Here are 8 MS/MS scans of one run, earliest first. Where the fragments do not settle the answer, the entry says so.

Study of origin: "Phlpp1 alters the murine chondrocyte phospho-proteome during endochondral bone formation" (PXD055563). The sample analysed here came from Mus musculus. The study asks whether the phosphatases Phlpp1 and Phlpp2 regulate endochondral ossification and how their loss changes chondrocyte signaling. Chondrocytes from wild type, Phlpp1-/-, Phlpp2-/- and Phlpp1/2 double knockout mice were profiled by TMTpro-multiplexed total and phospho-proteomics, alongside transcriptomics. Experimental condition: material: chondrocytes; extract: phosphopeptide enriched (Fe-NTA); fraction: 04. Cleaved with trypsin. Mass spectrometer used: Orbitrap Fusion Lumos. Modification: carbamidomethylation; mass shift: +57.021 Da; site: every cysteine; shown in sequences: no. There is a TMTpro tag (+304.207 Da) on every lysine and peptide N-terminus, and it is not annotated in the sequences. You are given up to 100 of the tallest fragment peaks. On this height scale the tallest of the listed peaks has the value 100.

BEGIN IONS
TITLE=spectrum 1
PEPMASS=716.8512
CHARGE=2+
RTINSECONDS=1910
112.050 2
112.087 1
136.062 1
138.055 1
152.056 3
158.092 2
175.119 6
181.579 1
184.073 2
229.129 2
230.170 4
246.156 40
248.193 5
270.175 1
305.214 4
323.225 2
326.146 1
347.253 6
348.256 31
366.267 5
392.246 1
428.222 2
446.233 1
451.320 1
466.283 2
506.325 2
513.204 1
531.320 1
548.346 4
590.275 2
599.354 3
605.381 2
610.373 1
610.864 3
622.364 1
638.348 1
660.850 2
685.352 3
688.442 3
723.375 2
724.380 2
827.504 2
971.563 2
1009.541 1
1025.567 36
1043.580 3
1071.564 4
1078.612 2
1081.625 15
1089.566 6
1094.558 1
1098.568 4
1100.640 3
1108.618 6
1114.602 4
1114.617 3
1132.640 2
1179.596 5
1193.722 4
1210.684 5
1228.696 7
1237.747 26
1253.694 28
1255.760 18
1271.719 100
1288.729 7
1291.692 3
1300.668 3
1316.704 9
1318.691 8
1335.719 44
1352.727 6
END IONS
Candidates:
1. SRPLS(ph)M(ox)DAR (prob. 90%)
Peak identities: 175.12 y1 | 246.16 y2 | 392.25 b1 | 548.35 b2 | 158.09 y1-NH3 | 229.13 y2-NH3 | 531.32 b2-NH3 | 827.50 b5-H3PO4 | 1089.57 b7-H3PO4 | 112.09 Imm-R-NH3 | 305.21 cleaved tag

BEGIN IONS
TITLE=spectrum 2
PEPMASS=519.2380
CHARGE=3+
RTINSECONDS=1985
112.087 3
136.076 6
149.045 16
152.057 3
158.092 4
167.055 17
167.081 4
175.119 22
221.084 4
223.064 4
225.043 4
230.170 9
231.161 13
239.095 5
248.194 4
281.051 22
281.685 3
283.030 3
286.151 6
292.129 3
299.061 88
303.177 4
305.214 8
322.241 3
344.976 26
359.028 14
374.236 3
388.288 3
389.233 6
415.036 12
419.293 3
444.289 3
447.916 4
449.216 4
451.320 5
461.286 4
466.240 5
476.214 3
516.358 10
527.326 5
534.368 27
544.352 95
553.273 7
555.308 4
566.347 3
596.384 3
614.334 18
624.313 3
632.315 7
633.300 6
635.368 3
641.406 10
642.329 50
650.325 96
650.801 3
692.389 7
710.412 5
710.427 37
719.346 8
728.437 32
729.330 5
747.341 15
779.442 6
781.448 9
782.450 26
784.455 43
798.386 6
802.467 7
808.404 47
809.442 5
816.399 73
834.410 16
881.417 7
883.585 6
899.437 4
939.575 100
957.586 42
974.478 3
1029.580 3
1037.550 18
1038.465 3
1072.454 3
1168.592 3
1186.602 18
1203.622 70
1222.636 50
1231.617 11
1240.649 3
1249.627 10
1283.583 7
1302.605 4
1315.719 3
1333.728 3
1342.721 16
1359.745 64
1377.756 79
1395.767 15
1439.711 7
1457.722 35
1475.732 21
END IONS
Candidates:
1. RT(ph)PS(ph)PSYQR (prob. 99%)
Peak identities: 175.12 y1 | 303.18 y2 | 466.24 y3 | 553.27 y4 | 650.33 y5 | 231.16 b1++ | 642.33 b2 | 158.09 y1-NH3 | 286.15 y2-NH3 | 449.22 y3-NH3 | 632.32 y5-H2O | 633.30 y5-NH3 | 719.35 y6-H3PO4 | 816.40 y7-H3PO4 | 544.35 b2-H3PO4 | 624.31 b2-H2O | 641.41 b3-H3PO4 | 808.40 b4-H3PO4 | 1072.45 b6-H2O | 614.33 a2 | 476.21 internal-PSYQ | 112.09 Imm-R-NH3 | 136.08 Imm-Y | 305.21 cleaved tag

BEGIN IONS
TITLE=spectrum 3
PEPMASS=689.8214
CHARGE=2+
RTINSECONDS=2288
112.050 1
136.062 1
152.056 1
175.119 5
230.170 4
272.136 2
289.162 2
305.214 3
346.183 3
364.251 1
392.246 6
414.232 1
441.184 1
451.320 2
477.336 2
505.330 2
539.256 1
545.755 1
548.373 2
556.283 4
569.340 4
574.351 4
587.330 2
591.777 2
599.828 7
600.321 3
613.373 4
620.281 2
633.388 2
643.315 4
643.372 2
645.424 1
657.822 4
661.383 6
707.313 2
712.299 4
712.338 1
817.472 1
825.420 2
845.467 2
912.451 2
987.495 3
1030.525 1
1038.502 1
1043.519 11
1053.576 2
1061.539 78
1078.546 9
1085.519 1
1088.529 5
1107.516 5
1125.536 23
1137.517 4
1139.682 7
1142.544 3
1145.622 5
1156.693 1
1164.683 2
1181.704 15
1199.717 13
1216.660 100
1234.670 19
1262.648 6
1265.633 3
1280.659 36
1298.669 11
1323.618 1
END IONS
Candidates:
1. SIS(ph)SPSM(ox)NR (prob. 90%)
Peak identities: 175.12 y1 | 289.16 y2 | 620.28 y5 | 707.31 y6 | 392.25 b1 | 505.33 b2 | 272.14 y2-NH3 | 556.28 y5-CH4SO | 643.32 y6-CH4SO | 574.35 b3-H3PO4 | 661.38 b4-H3PO4 | 845.47 b6-H3PO4 | 364.25 a1 | 477.34 a2 | 657.82 precursor-CH4SO++ | 305.21 cleaved tag

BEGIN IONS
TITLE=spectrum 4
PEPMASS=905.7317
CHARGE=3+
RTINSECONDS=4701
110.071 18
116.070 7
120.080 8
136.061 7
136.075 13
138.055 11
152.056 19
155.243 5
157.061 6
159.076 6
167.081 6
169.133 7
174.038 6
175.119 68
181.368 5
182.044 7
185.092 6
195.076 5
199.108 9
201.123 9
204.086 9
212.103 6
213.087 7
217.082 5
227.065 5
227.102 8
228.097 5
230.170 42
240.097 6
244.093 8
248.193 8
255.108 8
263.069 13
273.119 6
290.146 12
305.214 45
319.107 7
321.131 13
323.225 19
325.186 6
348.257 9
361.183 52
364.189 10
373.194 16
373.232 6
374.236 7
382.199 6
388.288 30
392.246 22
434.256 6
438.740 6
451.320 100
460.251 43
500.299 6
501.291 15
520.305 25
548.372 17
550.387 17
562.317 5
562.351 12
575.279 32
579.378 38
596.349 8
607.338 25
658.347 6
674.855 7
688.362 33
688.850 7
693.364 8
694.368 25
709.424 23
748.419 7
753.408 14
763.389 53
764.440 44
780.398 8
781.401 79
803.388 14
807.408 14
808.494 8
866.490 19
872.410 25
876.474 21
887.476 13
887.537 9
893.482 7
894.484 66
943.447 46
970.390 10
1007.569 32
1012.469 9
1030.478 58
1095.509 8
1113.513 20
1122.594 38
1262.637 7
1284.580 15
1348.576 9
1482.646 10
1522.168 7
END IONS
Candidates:
1. SQSSSLLDM(ox)GNM(ox)SAS(ph)DLDVADR (prob. 99%)
Peak identities: 175.12 y1 | 290.15 y2 | 361.18 y3 | 460.25 y4 | 575.28 y5 | 688.36 y6 | 803.39 y7 | 970.39 y8 | 392.25 b1 | 520.31 b2 | 607.34 b3 | 694.37 b4 | 781.40 b5 | 894.48 b6 | 1007.57 b7 | 1122.59 b8 | 273.12 y2-NH3 | 872.41 y8-H3PO4 | 943.45 y9-H3PO4 | 1030.48 y10-H3PO4 | 1348.58 y13-H3PO4 | 763.39 b5-H2O | 876.47 b6-H2O | 753.41 a5 | 866.49 a6 | 159.08 internal-SA | 201.12 internal-SL | 263.07 internal-DM(ox) | 319.11 internal-M(ox)GN | 305.21 cleaved tag

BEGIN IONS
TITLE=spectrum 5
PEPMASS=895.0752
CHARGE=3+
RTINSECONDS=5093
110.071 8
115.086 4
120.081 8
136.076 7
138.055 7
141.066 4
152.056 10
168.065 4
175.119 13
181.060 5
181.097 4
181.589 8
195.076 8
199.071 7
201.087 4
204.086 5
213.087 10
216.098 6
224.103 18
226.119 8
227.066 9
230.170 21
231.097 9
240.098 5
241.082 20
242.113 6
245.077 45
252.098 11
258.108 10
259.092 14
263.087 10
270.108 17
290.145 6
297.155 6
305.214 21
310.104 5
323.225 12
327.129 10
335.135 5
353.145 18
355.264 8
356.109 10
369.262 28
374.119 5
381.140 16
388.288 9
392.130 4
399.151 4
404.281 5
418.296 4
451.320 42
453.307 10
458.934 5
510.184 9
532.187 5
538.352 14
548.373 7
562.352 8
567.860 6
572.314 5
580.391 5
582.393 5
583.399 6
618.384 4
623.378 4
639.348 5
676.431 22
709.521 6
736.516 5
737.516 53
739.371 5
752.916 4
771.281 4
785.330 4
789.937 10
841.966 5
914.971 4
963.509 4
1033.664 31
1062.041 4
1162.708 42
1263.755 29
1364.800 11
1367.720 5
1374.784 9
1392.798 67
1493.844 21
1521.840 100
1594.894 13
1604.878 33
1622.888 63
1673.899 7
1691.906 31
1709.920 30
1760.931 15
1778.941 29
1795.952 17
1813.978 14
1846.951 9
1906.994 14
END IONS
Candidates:
1. KPAQETEETSSQES(ph)AEED (prob. 45%)
2. KPAQETEETSS(ph)QESAEED (prob. 40%)
3. KPAQETEETS(ph)SQESAEED (prob. 10%)
Too few site-determining ions to place the modification firmly.
Peak identities, taking the likeliest candidate: 263.09 y2 | 392.13 y3 | 737.52 b1 | 369.26 b1++ | 453.31 b3++ | 1033.66 b4 | 1162.71 b5 | 1263.76 b6 | 1392.80 b7 | 1521.84 b8 | 1622.89 b9 | 1709.92 b10 | 245.08 y2-H2O | 374.12 y3-H2O | 532.19 y5-H3PO4 | 623.38 b6-H2O++ | 1374.78 b7-H2O | 752.92 b8-NH3++ | 1604.88 b9-H2O | 1691.91 b10-H2O | 1778.94 b11-H2O | 1906.99 b12-H2O | 1062.04 b14-H3PO4++ | 709.52 a1 | 1364.80 a7 | 1493.84 a8 | 1594.89 a9 | 201.09 internal-AE | 213.09 internal-ET-H2O | 216.10 internal-SQ | 231.10 internal-ET | 240.10 internal-QE-H2O | 241.08 internal-EE-H2O | 258.11 internal-QE | 259.09 internal-EE | 297.16 internal-PAQ | 305.21 cleaved tag

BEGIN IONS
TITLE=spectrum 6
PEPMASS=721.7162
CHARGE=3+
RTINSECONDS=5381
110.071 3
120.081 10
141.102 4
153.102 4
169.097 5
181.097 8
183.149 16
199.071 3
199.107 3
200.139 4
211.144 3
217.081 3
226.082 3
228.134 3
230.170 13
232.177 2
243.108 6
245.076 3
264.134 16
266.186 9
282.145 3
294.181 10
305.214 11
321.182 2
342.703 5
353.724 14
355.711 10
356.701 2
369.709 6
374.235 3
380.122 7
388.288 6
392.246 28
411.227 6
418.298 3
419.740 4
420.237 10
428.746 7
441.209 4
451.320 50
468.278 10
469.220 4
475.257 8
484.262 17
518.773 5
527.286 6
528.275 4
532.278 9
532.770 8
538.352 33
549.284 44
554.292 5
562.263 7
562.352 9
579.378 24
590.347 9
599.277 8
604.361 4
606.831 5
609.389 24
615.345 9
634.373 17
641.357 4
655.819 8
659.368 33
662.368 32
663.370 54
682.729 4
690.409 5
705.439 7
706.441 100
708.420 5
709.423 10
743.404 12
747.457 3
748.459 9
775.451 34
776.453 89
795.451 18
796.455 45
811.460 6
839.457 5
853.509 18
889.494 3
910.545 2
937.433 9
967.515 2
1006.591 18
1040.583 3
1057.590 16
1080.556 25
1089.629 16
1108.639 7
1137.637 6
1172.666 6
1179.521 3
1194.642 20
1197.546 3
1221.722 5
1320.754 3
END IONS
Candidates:
1. SPTS(ph)PTQNLFPASK (prob. 95%)
Peak identities: 451.32 y1 | 538.35 y2 | 609.39 y3 | 706.44 y4 | 353.72 y4++ | 853.51 y5 | 392.25 b1 | 590.35 b3 | 1197.55 b8 | 659.37 b4-H3PO4 | 937.43 b6-H2O | 562.35 a3 | 441.21 internal-PTQN | 554.29 internal-PTQNL | 120.08 Imm-F | 305.21 cleaved tag

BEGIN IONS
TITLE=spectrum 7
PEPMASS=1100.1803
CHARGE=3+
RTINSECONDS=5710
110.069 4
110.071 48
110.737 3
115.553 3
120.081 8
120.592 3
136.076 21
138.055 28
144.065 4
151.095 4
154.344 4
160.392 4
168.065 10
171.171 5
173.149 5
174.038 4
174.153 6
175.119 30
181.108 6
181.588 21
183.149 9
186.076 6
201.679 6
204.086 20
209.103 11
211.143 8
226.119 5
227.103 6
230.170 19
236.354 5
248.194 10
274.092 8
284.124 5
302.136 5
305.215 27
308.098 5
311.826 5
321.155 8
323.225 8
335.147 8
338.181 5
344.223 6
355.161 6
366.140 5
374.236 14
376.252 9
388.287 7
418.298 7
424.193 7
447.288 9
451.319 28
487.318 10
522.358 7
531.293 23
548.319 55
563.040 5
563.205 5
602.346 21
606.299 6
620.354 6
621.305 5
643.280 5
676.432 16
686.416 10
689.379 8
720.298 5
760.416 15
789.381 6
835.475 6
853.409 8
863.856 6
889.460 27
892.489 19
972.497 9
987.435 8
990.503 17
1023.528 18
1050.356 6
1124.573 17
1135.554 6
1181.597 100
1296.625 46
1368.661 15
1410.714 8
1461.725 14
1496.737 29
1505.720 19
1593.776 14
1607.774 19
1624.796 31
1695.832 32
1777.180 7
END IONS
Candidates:
1. S(ph)LDSAETYSQHAQSLDGTMGSSIPLYR (prob. 70%)
2. SLDS(ph)AETYSQHAQSLDGTMGSSIPLYR (prob. 25%)
Too few site-determining ions to place the modification firmly.
Peak identities, taking the likeliest candidate: 175.12 y1 | 338.18 y2 | 548.32 y4 | 892.49 y8 | 1023.53 y9 | 1124.57 y10 | 1181.60 y11 | 1296.63 y12 | 1496.74 y14 | 1624.80 y15 | 1695.83 y16 | 987.44 b6 | 321.16 y2-NH3 | 531.29 y4-NH3 | 1607.77 y15-NH3 | 487.32 b2-H3PO4 | 602.35 b3-H3PO4 | 689.38 b4-H3PO4 | 760.42 b5-H3PO4 | 889.46 b6-H3PO4 | 990.50 b7-H3PO4 | 1368.66 b10-H3PO4 | 1505.72 b11-H3PO4 | 181.11 internal-HA-CO | 183.15 internal-IP-CO | 209.10 internal-HA | 211.14 internal-IP | 284.12 internal-AET-H2O | 302.14 internal-AET | 424.19 internal-SQHA | 110.07 Imm-H | 136.08 Imm-Y | 305.22 cleaved tag

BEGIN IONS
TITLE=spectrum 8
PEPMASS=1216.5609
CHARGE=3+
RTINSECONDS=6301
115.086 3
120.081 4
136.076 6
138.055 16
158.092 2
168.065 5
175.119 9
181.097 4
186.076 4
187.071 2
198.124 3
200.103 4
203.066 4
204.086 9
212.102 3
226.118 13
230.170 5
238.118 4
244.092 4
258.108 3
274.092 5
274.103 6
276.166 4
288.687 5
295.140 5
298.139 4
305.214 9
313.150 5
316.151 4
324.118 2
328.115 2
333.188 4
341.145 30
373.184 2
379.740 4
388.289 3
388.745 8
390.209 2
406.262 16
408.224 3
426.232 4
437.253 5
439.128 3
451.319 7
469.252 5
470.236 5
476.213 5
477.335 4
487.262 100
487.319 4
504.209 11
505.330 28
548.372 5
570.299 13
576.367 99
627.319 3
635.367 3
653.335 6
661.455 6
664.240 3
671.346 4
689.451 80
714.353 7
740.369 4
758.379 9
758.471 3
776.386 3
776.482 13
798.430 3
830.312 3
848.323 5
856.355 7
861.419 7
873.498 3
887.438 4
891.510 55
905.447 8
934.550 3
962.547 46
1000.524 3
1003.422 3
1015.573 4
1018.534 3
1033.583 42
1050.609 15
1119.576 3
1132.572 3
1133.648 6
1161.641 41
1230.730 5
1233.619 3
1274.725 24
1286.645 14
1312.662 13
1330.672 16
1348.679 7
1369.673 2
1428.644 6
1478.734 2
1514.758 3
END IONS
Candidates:
1. TVAISDAAQLPQDYCTT(ph)PGGTLFSTT(ph)PGGTR (prob. 60%)
2. TVAISDAAQLPQDY(ph)CTTPGGTLFSTT(ph)PGGTR (prob. 25%)
3. TVAISDAAQLPQDYCT(ph)TPGGTLFSTT(ph)PGGTR (prob. 15%)
Too few site-determining ions to place the modification firmly.
Peak identities, taking the likeliest candidate: 175.12 y1 | 276.17 y2 | 333.19 y3 | 390.21 y4 | 487.26 y5 | 856.36 y8 | 1003.42 y9 | 1428.64 y14 | 406.26 b1 | 505.33 b2 | 576.37 b3 | 689.45 b4 | 776.48 b5 | 891.51 b6 | 962.55 b7 | 1033.58 b8 | 1161.64 b9 | 1274.73 b10 | 158.09 y1-NH3 | 373.18 y4-NH3 | 469.25 y5-H2O | 470.24 y5-NH3 | 570.30 y6-H3PO4 | 671.35 y7-H3PO4 | 758.38 y8-H3PO4 | 905.45 y9-H3PO4 | 1018.53 y10-H3PO4 | 1119.58 y11-H3PO4 | 1233.62 y13-H3PO4 | 1330.67 y14-H3PO4 | 487.32 b2-H2O | 758.47 b5-H2O | 873.50 b6-H2O | 1015.57 b8-H2O | 477.34 a2 | 548.37 a3 | 661.46 a4 | 934.55 a7 | 1133.65 a9 | 187.07 internal-DA | 198.12 internal-PQ-CO | 200.10 internal-AQ | 203.07 internal-SD | 212.10 internal-PGG | 226.12 internal-PQ | 244.09 internal-QD | 258.11 internal-DAA | 274.10 internal-SDA | 298.14 internal-ISD-H2O | 313.15 internal-PGGT | 316.15 internal-ISD | 341.15 internal-PQD | 426.23 internal-PGGTL | 439.13 internal-DYC | 504.21 internal-PQDY | 664.24 internal-PQDYC | 120.08 Imm-F | 136.08 Imm-Y | 305.21 cleaved tag